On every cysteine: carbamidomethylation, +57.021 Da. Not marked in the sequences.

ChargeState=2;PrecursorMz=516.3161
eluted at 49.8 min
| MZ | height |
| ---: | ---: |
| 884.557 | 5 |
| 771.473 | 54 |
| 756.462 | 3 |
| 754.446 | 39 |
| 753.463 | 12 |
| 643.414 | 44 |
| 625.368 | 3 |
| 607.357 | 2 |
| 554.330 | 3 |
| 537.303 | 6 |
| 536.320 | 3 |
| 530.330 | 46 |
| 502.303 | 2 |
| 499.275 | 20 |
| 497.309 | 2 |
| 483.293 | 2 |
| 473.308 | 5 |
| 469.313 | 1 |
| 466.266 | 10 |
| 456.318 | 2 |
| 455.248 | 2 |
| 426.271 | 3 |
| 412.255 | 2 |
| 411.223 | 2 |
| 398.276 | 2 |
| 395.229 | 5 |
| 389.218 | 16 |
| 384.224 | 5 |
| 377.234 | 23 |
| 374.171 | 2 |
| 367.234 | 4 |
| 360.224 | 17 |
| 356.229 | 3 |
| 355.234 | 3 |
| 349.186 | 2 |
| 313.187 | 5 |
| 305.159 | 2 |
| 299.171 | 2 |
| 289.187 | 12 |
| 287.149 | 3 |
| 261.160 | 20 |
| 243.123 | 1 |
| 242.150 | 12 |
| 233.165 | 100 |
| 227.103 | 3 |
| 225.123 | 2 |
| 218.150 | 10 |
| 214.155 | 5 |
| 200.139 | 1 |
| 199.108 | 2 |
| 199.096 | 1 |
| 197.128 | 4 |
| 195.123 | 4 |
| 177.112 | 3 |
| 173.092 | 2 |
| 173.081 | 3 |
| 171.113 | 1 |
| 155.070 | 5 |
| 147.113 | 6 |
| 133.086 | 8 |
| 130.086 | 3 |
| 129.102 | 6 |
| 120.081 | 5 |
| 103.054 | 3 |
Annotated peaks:
y1 +K 147.113
y2 +A 218.150
y3 +A 289.187
y4 +A 360.224
y5 +L 473.308
y6 +G 530.330
y7 +L 643.414
y8 +Q 771.473
y9 +I 884.557
b2 +FI 261.160
b3 +Q 389.218
b4 +L 502.303
y1-18 129.102
y1-17 130.086
y2-18 200.139
y8-17 754.446
a2 233.165
internal-LG 171.113
internal-IQ-28 214.155
internal-IQ 242.150
internal-QLG 299.171
internal-GLAA 313.187
internal-IQL 355.234
internal-IQLG 412.255
imm. F 120.081
Matches:
1. FIQLGLAAAK (prob. 99%)
Molecular formula: C49H82N12O12
Calculated monoisotopic mass: 1030.6175 Da
Precursor mass error: +0.1 ppm
Backbone bonds with an ion: 9 of 9
From protein: 3-oxoacyl-[acyl-carrier-protein] synthase 2 (SMUL_2526, A0AA86AN82)
Organism: Sulfurospirillum multivorans
Order not fixed by the main ion series: none

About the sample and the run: The study's record names Sulfurospirillum multivorans and Sulfurospirillum cavolei NBRC 109482. The digesting enzyme was trypsin. The instrument was Orbitrap Fusion, and the fragmentation method was HCD.